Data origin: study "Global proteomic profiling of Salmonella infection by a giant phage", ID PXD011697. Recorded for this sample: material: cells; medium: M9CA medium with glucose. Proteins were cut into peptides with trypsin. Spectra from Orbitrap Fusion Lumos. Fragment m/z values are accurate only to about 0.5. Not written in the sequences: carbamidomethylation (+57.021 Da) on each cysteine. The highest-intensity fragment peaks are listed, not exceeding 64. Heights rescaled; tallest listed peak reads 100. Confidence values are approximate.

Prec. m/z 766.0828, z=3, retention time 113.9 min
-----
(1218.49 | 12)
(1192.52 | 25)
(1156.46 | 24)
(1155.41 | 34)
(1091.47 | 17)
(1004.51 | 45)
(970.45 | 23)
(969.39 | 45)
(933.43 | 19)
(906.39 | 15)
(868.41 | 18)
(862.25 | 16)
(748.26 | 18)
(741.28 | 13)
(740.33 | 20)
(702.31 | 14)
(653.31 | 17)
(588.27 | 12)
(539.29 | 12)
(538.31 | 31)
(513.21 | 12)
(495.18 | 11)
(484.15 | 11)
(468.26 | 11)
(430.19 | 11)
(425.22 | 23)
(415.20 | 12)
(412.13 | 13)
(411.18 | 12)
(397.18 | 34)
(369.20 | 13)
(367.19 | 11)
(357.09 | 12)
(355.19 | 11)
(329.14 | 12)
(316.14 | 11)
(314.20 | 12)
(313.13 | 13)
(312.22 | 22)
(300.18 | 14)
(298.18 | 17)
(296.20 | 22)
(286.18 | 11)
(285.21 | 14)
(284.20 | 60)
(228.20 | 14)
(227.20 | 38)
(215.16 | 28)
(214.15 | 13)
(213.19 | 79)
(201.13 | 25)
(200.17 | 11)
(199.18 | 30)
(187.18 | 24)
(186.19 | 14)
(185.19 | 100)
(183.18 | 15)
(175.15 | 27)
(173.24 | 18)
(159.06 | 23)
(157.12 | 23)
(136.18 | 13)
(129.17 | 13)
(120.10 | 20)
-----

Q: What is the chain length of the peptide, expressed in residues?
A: Residues: 21.

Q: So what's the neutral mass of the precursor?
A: It comes to 2295.227 Da, via (m/z − 1.00728) × 3.

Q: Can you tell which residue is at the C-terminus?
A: Arginine, R.

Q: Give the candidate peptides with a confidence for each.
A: VLALTTDGGVTLWTQSDLLHR, probability 99%

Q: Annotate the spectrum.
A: 185.19 [a2]; 213.19 [b2]; 284.20 [b3]; 969.39 [y8]; 1155.41 [y9]; 397.18 [b4]; 538.31 [y4]; 199.18 [b4²⁺]; 175.15 [y1]; 1156.46 [y9+i]; 970.45 [y8+i]; 159.06 [immonium W]; 425.22 [y3]; 312.22 [y2]; 740.33 [y6]; 868.41 [y7]; 653.31 [y5]; 539.29 [y4+i]